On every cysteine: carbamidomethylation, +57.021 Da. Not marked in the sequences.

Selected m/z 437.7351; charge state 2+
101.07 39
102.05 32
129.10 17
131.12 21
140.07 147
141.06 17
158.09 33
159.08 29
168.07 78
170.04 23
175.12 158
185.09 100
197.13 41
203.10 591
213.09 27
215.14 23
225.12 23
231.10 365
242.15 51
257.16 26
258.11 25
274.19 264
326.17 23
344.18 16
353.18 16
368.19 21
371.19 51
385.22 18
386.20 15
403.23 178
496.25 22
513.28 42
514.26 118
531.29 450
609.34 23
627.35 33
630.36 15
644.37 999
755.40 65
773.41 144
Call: TELQEVR 99%
Molecular formula: C36H63N11O14
Error: +0.1 ppm
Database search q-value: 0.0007
Observed mass: 873.456 Da
Order not fixed by the main ion series: none
Peak identities: 644.37 -> y5; 203.10 -> a2; 531.29 -> y4; 231.10 -> b2; 274.19 -> y2; 403.23 -> y3; 175.12 -> y1; 773.41 -> y6; 514.26 -> y4-NH3; 755.40 -> y6-H2O; 242.15 -> int. LQ; 371.19 -> int. ELQ; 513.28 -> y4-H2O; 101.07 -> Imm-Q; 158.09 -> y1-NH3; 627.35 -> y5-NH3; 102.05 -> Imm-E; 213.09 -> b2-H2O; 258.11 -> int. QE; 326.17 -> b3-H2O; 385.22 -> y3-H2O; 353.18 -> int. ELQ-H2O; 344.18 -> b3; 386.20 -> y3-NH3

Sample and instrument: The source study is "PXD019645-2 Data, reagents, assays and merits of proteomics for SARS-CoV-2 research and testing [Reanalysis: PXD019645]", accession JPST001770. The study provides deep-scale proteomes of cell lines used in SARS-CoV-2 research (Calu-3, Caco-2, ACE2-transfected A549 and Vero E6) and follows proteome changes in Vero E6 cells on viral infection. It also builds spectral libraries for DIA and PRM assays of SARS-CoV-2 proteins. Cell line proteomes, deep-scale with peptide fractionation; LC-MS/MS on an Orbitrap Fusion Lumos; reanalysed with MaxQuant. Digested with trypsin. Mass spectrometer used: Orbitrap Fusion Lumos.